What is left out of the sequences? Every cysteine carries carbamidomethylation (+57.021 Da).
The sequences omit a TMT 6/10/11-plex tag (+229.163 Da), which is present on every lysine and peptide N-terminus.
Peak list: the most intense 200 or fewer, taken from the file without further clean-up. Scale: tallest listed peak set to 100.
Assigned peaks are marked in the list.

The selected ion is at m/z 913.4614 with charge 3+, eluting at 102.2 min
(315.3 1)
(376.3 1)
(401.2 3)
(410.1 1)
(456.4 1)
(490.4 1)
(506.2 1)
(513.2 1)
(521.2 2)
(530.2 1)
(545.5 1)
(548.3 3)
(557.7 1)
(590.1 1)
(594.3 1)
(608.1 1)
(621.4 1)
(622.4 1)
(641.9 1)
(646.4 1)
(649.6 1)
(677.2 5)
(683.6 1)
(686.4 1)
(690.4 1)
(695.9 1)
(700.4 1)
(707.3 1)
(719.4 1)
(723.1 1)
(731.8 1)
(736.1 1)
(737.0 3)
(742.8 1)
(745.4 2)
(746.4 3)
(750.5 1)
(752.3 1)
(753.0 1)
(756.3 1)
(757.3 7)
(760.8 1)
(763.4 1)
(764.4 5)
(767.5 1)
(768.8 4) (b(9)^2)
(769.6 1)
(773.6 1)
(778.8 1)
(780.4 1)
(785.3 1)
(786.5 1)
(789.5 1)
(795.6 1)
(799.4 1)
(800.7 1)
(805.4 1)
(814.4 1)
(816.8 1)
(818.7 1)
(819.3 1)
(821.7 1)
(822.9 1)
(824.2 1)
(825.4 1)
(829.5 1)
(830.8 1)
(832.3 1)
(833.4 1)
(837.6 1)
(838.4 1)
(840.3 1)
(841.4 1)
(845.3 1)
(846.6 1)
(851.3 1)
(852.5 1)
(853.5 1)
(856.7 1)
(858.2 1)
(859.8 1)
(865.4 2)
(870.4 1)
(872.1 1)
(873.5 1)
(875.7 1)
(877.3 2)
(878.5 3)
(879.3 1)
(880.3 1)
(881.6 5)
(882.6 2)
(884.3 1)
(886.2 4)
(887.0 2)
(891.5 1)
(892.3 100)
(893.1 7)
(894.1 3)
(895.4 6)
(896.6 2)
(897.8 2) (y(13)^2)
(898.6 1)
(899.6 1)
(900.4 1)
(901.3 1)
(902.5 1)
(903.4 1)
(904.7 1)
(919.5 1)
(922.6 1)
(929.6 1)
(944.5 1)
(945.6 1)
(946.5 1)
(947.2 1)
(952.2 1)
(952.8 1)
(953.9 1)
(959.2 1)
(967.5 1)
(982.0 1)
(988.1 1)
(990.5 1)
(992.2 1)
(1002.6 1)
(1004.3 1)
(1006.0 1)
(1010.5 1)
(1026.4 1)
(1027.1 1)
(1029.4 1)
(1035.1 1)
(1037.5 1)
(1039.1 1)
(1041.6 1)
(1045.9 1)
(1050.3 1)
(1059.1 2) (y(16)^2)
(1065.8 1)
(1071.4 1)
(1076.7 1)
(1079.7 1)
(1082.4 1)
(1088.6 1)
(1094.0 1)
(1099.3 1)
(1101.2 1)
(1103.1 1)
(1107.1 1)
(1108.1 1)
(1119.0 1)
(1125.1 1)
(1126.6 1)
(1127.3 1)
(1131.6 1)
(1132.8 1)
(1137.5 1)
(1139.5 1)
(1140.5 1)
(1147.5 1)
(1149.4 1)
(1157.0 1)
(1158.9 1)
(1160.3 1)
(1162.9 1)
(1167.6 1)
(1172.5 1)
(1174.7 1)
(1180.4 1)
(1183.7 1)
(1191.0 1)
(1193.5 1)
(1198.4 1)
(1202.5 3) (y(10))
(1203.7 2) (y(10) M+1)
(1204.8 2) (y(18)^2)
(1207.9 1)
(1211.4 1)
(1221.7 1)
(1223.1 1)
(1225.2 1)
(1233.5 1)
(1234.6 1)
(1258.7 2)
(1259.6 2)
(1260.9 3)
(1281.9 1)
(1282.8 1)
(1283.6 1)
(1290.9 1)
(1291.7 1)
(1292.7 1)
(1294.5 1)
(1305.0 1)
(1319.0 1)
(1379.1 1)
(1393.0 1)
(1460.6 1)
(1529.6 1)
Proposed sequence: TMCPLLSM[Oxidation]KPGEYSYFSPR (confidence 90%)
Modifications: oxidation on M8
Molecular formula: C117[13C]8H194N26[15N]2O34S3
Calculated monoisotopic mass: 2737.3683 Da
Precursor error: -2.2 ppm
Intensity explained: 5%
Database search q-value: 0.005
Protein match: Condensin complex subunit 2 (NCAPH, Q15003)
Species: Homo sapiens
Observed mass: 2737.362 Da

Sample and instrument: The origin of the sample is Homo sapiens. Conditions of this sample: fraction: 2. Digested with trypsin. Setup: Orbitrap Fusion Lumos, CID. Fragment tolerance: 0.5 m/z.